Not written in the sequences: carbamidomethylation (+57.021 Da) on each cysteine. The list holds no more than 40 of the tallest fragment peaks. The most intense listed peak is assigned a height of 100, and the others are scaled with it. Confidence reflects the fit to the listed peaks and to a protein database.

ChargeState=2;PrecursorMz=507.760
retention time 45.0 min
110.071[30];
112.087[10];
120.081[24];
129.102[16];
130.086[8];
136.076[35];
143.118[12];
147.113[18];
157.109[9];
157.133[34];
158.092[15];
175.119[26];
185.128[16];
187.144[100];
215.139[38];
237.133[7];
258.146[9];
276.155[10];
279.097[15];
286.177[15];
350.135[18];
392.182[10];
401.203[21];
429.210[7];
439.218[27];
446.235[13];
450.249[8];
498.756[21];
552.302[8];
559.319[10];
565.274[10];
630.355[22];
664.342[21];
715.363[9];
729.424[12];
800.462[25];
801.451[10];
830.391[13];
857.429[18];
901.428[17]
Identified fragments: 147.113 = y1+ +K | 276.155 = y2+ +E | 439.218 = y3+ +Y | 552.302 = y4+ +I | 715.363 = y5+ +Y | 830.391 = y6+ +D | 901.428 = y7+ +A | 185.128 = b2+ +IA | 129.102 = y1-H2O+ | 130.086 = y1-NH3+ | 258.146 = y2-H2O+ | 157.133 = a2+ | 498.756 = prec-H2O++ | 350.135 = int ADY | 392.182 = int DYI | 136.076 = imm(Y)
Matches:
* IADYIYEK (0.99)
Calculated monoisotopic mass: 1013.5070 Da
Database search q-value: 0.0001
Protein match: Tol-Pal system protein TolB (tolB, Q1LJX8)
Position in protein: 164-171
Taxon: Cupriavidus metallidurans
Order taken from the database: none
Another precursor seems to contribute: TLAVALNQGK (2+), giving 215.139 = b2+ | 286.177 = b3+ | 446.235 = y4+ | 559.319 = y5+ | 630.355 = y6+ | 729.424 = y7+ | 800.462 = y8+

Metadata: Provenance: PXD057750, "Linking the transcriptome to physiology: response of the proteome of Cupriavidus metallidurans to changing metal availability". The biological material was derived from Cupriavidus metallidurans CH34. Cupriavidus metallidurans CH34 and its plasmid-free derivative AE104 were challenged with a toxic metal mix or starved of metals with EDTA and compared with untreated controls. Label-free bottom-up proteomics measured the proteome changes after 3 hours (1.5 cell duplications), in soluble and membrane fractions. Conditions of this sample: medium: Tris-buffered mineral salt medium with sodium gluconate. Peptides were produced with trypsin as the protease. Acquisition: HCD on Orbitrap Exploris 480.